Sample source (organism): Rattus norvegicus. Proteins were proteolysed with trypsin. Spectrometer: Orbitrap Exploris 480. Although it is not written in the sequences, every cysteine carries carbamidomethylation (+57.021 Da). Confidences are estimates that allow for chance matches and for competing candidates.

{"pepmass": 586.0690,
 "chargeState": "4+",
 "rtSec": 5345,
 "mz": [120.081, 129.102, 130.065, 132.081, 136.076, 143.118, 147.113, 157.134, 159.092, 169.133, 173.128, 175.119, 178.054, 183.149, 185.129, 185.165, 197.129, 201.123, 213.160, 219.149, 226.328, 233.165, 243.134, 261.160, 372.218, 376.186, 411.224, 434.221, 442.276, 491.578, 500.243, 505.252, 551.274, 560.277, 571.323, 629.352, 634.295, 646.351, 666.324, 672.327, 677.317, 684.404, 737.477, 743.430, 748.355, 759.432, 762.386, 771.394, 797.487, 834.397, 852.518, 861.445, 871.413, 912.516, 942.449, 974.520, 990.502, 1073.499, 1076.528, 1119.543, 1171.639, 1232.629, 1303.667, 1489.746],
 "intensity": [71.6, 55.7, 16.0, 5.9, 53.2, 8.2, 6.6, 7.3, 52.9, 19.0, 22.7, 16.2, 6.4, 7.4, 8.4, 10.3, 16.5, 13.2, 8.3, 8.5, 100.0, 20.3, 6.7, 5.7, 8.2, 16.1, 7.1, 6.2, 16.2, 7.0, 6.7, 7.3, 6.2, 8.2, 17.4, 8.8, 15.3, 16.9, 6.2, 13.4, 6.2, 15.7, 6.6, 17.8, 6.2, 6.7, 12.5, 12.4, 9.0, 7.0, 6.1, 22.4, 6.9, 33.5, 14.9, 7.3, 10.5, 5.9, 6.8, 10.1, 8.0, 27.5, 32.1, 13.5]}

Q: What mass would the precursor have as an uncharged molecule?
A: The value is 2340.247 Da, the product of (m/z − 1.00728) and 4.

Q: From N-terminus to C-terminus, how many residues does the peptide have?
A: 20 residues long.

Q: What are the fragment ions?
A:
- 175.12: y1
- 434.22: y3
- 505.25: y4
- 634.30: y5
- 762.39: y6
- 990.50: y8
- 1119.54: y9
- 560.28: y9 2+
- 1232.63: y10
- 1303.67: y11
- 1489.75: y12
- 852.52: b8
- 551.27: y9-H2O 2+
- 411.22: internal PVVD
- 159.09: imm(W)

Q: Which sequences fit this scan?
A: IKPVVDSLWALEEVKEAMQR
Reliability: high

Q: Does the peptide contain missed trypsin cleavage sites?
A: 1 altogether: after K15.

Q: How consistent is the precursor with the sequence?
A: theoretical_mz=586.0701; error=-1.8 ppm.

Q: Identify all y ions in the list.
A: y1, y3, y4, y5, y6, y8, y9, y10, y11 and y12.